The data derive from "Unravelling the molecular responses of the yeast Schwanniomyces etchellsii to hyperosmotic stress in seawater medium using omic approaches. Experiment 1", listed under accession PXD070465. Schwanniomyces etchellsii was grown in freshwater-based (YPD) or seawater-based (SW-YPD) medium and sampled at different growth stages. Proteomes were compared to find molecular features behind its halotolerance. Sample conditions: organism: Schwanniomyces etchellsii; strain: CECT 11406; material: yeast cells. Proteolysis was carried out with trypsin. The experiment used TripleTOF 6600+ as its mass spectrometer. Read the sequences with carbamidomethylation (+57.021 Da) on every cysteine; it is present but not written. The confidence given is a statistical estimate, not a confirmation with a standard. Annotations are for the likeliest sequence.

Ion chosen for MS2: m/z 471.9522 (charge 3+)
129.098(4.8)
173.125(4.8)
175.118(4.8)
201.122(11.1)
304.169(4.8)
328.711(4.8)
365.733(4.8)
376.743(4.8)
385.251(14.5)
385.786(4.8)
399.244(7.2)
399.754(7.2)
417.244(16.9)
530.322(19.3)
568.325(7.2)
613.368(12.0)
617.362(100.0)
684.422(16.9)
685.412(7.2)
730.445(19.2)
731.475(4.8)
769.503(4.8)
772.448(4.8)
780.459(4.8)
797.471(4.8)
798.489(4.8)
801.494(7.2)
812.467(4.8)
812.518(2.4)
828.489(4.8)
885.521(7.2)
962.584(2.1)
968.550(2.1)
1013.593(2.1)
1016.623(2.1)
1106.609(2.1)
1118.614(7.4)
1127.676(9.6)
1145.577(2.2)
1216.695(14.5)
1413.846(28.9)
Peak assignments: 175.118 (y1), 201.122 (int IS), 365.733 (y6++), 385.251 (b3), 399.244 (b7++), 417.244 (y3), 530.322 (y4), 613.368 (b5), 617.362 (y5), 730.445 (y6), 780.459 (b7-NH3), 801.494 (y7), 1413.846 (precursor)
Sequence: KKQDLAISILER - firm, 99%
Chemical formula: C62H112N18O19 | Precursor mass error: -0.2 ppm | Share of listed intensity explained: 62% | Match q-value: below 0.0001 | Order not fixed by the main ion series: K1-Q3, D4-L5, L10-E11